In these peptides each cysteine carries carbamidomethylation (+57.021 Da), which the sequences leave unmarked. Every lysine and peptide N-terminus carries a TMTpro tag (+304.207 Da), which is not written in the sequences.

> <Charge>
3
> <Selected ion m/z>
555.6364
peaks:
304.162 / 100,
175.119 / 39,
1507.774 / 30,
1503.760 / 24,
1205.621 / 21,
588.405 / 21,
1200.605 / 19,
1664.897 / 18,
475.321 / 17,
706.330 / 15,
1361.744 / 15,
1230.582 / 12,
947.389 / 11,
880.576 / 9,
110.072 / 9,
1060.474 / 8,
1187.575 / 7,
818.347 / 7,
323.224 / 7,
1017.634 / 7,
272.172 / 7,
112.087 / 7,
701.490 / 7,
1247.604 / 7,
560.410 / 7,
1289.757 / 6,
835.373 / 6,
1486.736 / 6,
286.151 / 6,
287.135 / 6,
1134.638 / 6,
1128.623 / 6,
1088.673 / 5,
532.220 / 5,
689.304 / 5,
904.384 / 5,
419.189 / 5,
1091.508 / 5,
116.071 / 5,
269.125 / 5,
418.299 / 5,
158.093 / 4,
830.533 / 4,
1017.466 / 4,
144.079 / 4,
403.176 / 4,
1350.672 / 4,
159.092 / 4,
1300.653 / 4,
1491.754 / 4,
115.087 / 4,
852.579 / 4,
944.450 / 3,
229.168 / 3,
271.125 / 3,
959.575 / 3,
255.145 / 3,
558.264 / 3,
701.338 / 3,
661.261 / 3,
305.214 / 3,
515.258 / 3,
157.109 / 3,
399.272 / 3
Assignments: R-NH3 immonium 112.09; y1-H2O 157.11; y1-NH3 158.09; y1 175.12; y2-H2O 286.15; y2-NH3 287.14; y2 304.16; whole tag 305.21; int. MRD 403.18; b1 418.30; y3 419.19; b2 475.32; int. EMRD 532.22; y4-NH3 558.26; a3 560.41; b3 588.41; y5-NH3 689.30; b4 701.49; y5 706.33; y6-NH3 818.35; b5 830.53; y6 835.37; y7-NH3 947.39; b6 959.58; y8-NH3 1060.47; y10-NH3 1230.58; y10 1247.60; b9 1361.74; prec 1664.90
Suggested sequence: LGLLEEMRDER [almost certain]
Modified residues: only the fixed ones
Molecular formula: C64[13C]7H122N18[15N]2O23S
Mass error: -0.9 ppm
Matched intensity: 59%
Specificity: one end was not made by the enzyme
Order not fixed by the main ion series: M7-R8

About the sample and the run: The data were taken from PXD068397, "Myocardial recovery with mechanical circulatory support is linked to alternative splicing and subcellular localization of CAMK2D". The sample was obtained from Homo sapiens. The protease here was trypsin. MS/MS acquired on Q Exactive HF-X. Fragment m/z values are singly charged equivalents where a charge could be assigned, and as recorded otherwise.